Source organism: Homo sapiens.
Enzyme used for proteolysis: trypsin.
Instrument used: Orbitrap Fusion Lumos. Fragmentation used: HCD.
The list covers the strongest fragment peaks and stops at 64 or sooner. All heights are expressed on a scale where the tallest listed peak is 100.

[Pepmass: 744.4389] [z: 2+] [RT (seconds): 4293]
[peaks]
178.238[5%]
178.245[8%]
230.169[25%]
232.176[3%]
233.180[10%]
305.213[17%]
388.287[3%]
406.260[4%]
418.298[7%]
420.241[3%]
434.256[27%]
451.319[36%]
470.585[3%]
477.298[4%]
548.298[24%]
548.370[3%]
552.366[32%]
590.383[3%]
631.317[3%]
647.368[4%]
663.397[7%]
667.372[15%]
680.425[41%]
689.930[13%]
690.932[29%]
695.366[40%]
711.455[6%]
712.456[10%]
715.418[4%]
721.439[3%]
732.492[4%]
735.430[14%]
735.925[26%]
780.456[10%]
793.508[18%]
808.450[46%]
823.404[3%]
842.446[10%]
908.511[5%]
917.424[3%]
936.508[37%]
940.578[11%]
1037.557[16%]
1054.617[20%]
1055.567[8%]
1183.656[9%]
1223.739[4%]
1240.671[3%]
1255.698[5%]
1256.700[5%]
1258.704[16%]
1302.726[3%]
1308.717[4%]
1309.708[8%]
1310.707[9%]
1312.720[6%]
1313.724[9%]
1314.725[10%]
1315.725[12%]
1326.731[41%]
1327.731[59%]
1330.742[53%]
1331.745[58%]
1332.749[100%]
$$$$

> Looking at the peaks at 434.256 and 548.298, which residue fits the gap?
Here the gap is 114.042, a match for asparagine (N) with its residue mass of 114.043.

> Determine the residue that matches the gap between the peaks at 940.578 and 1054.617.
Spacing 114.039 -> asparagine (N), residue mass 114.043.

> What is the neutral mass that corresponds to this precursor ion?
By the relation M = (m/z − 1.00728) × 2, M is 1486.863 Da.

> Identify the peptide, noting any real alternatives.
[+304.2071]-ENFLQTK[+304.2071] - 0.99

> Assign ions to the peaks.
451.319 [y1] | 552.366 [y2] | 680.425 [y3] | 793.508 [y4] | 940.578 [y5] | 1054.617 [y6] | 434.256 [b1] | 548.298 [b2] | 695.366 [b3] | 808.450 [b4] | 936.508 [b5] | 1037.557 [b6] | 663.397 [y3-NH3] | 406.260 [a1] | 667.372 [a3] | 780.456 [a4] | 908.511 [a5] | 735.430 [prec-H2O^2] | 735.925 [prec-NH3^2] | 305.213 [tag ion]

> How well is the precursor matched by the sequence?
Compared with the calculated m/z (744.4393), the error amounts to -0.6 ppm.

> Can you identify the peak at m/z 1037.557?
The peak at m/z 1037.557 is assigned to b6, which represents the first 6 residues (ENFLQT), charge 1+.